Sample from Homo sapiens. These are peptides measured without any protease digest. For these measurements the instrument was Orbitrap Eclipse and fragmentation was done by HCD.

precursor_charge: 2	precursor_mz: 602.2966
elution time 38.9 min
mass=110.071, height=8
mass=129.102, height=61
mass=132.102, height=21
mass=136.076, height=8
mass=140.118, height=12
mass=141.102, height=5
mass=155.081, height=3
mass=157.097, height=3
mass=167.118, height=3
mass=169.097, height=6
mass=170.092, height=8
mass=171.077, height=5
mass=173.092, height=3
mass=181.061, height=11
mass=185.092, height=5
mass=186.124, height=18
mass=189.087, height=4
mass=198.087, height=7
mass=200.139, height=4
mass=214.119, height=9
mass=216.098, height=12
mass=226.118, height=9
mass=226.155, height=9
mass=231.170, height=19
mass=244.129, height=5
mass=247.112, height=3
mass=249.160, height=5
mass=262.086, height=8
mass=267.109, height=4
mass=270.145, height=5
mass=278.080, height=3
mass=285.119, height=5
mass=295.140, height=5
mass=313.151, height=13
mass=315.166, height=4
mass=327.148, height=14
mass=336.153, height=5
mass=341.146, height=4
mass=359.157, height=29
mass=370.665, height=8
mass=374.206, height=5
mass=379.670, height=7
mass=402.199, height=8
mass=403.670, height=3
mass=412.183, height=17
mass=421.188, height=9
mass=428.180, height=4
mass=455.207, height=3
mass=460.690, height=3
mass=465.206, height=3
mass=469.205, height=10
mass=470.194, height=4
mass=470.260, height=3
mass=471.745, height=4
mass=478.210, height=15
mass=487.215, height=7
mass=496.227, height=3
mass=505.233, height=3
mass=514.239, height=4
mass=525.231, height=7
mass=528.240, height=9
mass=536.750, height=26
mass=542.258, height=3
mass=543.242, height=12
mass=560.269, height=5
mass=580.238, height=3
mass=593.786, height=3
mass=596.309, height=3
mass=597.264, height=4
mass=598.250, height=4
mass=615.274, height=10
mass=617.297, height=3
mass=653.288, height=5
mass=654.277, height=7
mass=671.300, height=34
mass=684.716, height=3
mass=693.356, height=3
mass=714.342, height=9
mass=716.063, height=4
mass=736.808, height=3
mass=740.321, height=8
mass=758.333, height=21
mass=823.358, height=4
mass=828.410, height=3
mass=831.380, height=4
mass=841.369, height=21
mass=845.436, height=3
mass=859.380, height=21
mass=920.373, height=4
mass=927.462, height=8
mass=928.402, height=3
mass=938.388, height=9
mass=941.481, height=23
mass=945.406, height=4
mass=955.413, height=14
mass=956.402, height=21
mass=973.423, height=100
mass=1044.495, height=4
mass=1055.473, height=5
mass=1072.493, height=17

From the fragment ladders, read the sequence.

The precursor m/z of 602.2966 at charge 2+ translates to a neutral mass of 1202.579 Da.

Here is the y series, read from the C-terminus and starting from water plus a proton (19.018):
y1 132.102: +113.084 = L/I
y2 231.170: +99.068 = V
y ion 845.436: +614.266 = an unread stretch
Spacing between the final y ion and MH+: 358.15 = an unread stretch

Reading the b ions from the N-terminus, with a proton (1.007) as the start:
b2 244.129: +243.122 = a gap that fits D + K, or R + S (order open)
b3 359.157: +115.028 = D
b5 543.242: +184.085 = a gap that fits P + S (order open)
b6 671.300: +128.058 = Q
b7 758.333: +87.033 = S
b8 859.380: +101.047 = T
b9 973.423: +114.043 = N
b10 1072.493: +99.070 = V
Last b -> MH+ - H2O (whole peptide): 113.08 = L/I

Putting the steps together: [243.122]D[184.085]QSTNVL. This is not a full sequence. I and L are not distinguished.

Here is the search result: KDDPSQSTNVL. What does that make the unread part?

The gap of 243.122 is KD, calculated 243.122.
The gap of 184.085 is PS, calculated 184.085.
The whole peptide comes to 1202.578 Da, against 1202.579 measured.

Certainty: 0.99
Annotated peaks:
y1: 132.102
int. PS-CO: 157.097
int. ST-H2O: 171.077
int. PS: 185.092
int. NV-CO: 186.124
int. ST: 189.087
int. SQ-H2O: 198.087
int. NV: 214.119
int. SQ: 216.098
b2-H2O: 226.118
y2: 231.170
b2: 244.129
int. PSQ-H2O: 295.140
int. PSQ: 313.151
int. TNV: 315.166
b6-H2O²⁺: 327.148
b6²⁺: 336.153
b3-H2O: 341.146
b3: 359.157
b7-H2O²⁺: 370.665
b7²⁺: 379.670
int. STNV: 402.199
b8-H2O²⁺: 421.188
int. DPSQ: 428.180
b9-H2O²⁺: 478.210
b9²⁺: 487.215
b5-H2O: 525.231
b10-NH3²⁺: 528.240
b10²⁺: 536.750
b5: 543.242
prec-NH3²⁺: 593.786
int. PSQSTN: 615.274
b6-H2O: 653.288
b6-NH3: 654.277
b6: 671.300
b7-H2O: 740.321
b7: 758.333
y8-NH3: 828.410
a8: 831.380
b8-H2O: 841.369
y8: 845.436
b8: 859.380
b9-H2O: 955.413
b9-NH3: 956.402
b9: 973.423
a10: 1044.495
b10-NH3: 1055.473
b10: 1072.493